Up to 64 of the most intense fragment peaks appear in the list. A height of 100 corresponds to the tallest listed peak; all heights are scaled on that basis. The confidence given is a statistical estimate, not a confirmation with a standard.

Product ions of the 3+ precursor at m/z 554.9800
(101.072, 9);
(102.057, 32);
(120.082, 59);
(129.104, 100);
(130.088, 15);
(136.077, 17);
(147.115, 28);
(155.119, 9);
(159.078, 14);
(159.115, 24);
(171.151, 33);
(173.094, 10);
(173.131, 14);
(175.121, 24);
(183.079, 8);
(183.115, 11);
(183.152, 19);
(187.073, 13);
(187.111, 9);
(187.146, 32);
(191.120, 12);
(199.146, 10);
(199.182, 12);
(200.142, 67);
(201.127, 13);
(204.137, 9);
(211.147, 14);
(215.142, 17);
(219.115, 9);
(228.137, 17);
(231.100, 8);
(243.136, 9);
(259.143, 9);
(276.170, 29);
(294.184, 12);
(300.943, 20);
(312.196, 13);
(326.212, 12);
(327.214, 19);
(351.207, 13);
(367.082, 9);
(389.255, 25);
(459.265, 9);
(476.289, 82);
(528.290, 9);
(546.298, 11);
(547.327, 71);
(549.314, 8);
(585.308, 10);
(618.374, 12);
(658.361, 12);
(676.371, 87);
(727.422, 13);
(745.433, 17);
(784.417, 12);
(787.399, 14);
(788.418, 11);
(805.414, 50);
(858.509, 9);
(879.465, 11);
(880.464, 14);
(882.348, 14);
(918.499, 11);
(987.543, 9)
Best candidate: AKPITFSLEEASLTR
Match confidence: confident, 99%
Lower-ranked matches: n/a
Modifications: none; Elemental formula: C74H123N19O24; Theoretical neutral mass: 1661.8988 Da; Bonds covered: 9 of 14; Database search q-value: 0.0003; From protein: GNAT family N-acetyltransferase (KII88_06855, A0AB35G0J9); Precursor neutral mass: 1661.918 Da; Order not fixed by the main ion series: A1-K2, P3-S7
Peaks accounted for:
* 102.057 = imm. E
* 120.082 = imm. F
* 159.078 = int(AS)
* 173.131 = int(SL-CO)
* 175.121 = y1
* 183.115 = b2-NH3
* 183.152 = int(PI-CO)
* 187.146 = int(IT-CO)
* 200.142 = b2
* 201.127 = int(SL)
* 211.147 = int(PI)
* 215.142 = int(IT)
* 243.136 = int(LE)
* 259.143 = y2-NH3
* 276.170 = y2
* 294.184 = int(PIT-H2O)
* 312.196 = int(PIT)
* 389.255 = y3
* 459.265 = y4-NH3
* 476.289 = y4
* 546.298 = int(PITFS)
* 547.327 = y5
* 658.361 = y6-H2O
* 676.371 = y6
* 727.422 = b7-H2O
* 745.433 = b7
* 787.399 = y7-H2O
* 805.414 = y7
* 918.499 = y8

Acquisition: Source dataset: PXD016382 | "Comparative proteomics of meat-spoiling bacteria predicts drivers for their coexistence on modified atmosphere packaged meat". Experimental condition: material: bacterial cells; medium: meat simulation medium; time: exponential growth phase. The peptides result from digestion with trypsin. MS2 spectra: HCD, acquired on Q Exactive HF-X.